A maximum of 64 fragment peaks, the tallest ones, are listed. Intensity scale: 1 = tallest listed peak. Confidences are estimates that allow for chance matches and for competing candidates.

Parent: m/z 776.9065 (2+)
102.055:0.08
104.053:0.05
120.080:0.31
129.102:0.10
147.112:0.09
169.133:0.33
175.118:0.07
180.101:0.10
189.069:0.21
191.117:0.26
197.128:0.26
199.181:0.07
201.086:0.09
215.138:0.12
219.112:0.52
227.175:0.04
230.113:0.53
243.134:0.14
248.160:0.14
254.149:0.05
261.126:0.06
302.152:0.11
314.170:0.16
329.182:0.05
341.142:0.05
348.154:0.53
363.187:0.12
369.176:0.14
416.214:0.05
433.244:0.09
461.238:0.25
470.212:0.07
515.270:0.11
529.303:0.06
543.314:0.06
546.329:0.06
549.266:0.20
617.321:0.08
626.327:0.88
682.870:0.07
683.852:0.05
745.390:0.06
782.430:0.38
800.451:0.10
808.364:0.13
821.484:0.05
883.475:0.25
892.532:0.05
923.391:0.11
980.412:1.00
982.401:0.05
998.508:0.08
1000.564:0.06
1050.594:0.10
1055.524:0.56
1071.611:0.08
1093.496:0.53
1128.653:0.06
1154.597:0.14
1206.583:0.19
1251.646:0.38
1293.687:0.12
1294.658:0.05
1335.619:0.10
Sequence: MGLPVGDTPGLGPWR
Chance of being right: 0.90
Alternative assignments: nothing close
Precursor error: +7.5 ppm
Backbone bonds with an ion: 9 of 14
Species: Bacteroides intestinalis
Observed mass: 1551.798 Da
Stretches of unproven order: M1-G2, P9-L11, G12-W14
Matched peaks:
M immonium	104.05
y1	175.12
b2	189.07
int PVG	254.15
b3	302.15
int PVGD	369.18
y4	515.27
y12-H2O²⁺	617.32
y12²⁺	626.33
y13²⁺	682.87
y7	782.43
y8	883.48
y9	998.51
y10	1055.52
y11	1154.60
y12	1251.65
Another precursor seems to contribute: FAELLGDC(+57.02)VWDTK (2+), giving y1 147.11, b2 219.11, y2 248.16, b3 348.15, y3 363.19, b4 461.24, y4 549.27, y6 808.36, y7 923.39, y8 980.41, y9 1093.50, y10 1206.58, y11 1335.62

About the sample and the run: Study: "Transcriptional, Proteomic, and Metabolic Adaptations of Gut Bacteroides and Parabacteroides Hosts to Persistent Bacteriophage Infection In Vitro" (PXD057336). Protease for the digest: trypsin. Fragmentation by HCD; spectra measured on Orbitrap Exploris 480.